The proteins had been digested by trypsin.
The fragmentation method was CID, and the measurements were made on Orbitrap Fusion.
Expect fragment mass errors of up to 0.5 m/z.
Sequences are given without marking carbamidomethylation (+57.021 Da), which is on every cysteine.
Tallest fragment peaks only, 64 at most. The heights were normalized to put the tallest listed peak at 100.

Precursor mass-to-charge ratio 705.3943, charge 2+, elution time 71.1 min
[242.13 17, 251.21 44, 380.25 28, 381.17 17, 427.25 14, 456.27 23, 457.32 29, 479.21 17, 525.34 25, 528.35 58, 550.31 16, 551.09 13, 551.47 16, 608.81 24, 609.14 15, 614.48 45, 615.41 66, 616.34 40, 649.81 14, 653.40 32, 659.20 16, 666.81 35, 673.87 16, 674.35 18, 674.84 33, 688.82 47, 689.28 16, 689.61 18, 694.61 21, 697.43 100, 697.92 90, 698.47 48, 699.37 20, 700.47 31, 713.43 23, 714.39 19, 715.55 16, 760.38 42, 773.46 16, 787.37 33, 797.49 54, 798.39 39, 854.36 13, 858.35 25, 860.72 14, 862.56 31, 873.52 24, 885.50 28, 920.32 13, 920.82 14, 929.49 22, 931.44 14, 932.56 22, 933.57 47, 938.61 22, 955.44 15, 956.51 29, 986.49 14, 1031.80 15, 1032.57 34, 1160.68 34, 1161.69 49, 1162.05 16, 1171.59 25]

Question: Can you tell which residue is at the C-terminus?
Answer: Arginine, symbol R.

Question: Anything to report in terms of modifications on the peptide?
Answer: No modifications to list.

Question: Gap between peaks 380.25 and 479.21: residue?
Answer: Delta = 98.96; match: valine (V) (residue mass 99.07).

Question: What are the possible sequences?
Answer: LHEVAFVGTPLAR - confident, 99%

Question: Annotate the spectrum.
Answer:
mz,ion
456.27,y4
614.48,y6
713.43,y7
860.72,y8
931.44,y9
251.21,b2
380.25,b3
479.21,b4
550.31,b5
697.43,b6

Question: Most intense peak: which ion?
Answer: The signal at m/z 697.43 is annotated b6: the first 6 residues (LHEVAF), charge 1+.